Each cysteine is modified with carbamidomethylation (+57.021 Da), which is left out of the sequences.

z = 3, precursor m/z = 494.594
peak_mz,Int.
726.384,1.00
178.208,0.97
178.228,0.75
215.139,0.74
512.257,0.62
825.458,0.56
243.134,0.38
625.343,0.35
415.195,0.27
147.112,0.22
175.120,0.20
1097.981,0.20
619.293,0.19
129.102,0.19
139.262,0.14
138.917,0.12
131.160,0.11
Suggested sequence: LEDGK[GG]VTISFMK (prob. 99%)
Modified residues: a diglycine remnant of ubiquitin on K5
Intensity explained: 62%
Source protein: Serine/threonine-protein phosphatase 5 (PPP5C, P53041)
Location: 181-192
Protein's organism: Homo sapiens
Order not shown by the fragments: L1-E2, D3-K5, S9-M11
Fragment assignments: y1 147.112, y4 512.257, y5 625.343, y6 726.384, y7 825.458, b2 243.134, y1-H2O 129.102, a2 215.139, int. DGK[GG] 415.195

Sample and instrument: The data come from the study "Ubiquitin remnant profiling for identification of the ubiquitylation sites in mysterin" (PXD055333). Sampled organism(s): Homo sapiens. Experimental condition: strain: HEK293T; material: cells; extract: K-ε-GG ubiquitin remnant peptide enrichment. Protein cleavage by trypsin. Acquisition: HCD on Orbitrap Fusion Lumos.